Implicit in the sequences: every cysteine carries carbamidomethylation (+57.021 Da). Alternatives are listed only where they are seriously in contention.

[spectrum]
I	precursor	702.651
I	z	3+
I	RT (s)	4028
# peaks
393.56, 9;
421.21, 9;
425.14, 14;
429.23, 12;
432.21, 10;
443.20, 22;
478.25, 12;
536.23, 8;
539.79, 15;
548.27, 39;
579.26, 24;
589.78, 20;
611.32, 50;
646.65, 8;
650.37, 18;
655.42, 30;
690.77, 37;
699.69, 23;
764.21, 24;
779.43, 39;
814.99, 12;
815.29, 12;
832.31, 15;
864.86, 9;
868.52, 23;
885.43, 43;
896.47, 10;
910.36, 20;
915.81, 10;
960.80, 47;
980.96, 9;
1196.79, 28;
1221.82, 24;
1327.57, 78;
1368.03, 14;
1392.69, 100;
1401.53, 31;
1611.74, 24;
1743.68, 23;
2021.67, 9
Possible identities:
1) ANEEGERVPLTMAETDSEK - 0.99
Chemical formula: C85H140N24O36S | Monoisotopic mass: 2104.9583 Da | Matched intensity: 72% | Backbone bonds with an ion: 14 of 18 | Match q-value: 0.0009 | Organism: Desulfonema magnum | Residues whose order the peaks leave open: A1-N2, E6-R7, P9-L10, E18-K19
Identified fragments:
393.56  b7++
443.20  b8++
478.25  y4+
536.23  y14+++
548.27  b10++
579.26  y5+
589.78  b11-H2O++
611.32  y11++
655.42  b12-H2O++
690.77  b13-H2O++
699.69  b13++
764.21  b14++
779.43  y7+
814.99  b15++
832.31  y15++
868.52  b8-NH3+
885.43  b8+
896.47  y16++
910.36  y8+
915.81  b17++
960.80  y17++
1196.79  b11+
1221.82  y11+
1327.57  b12+
1611.74  b15-NH3+
1743.68  b16+

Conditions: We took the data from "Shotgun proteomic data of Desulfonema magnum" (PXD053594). Organism: Desulfonema magnum str. Montpellier. The sample: material: cells; medium: 4-hydroxybenzoate; extract: whole-cell lysate, in-solution tryptic digest (shotgun). Enzymatic digestion was performed using trypsin. The mass spectrometer was Bruker Daltonics amaZon series. The fragment scans are low resolution (about ±0.5 m/z).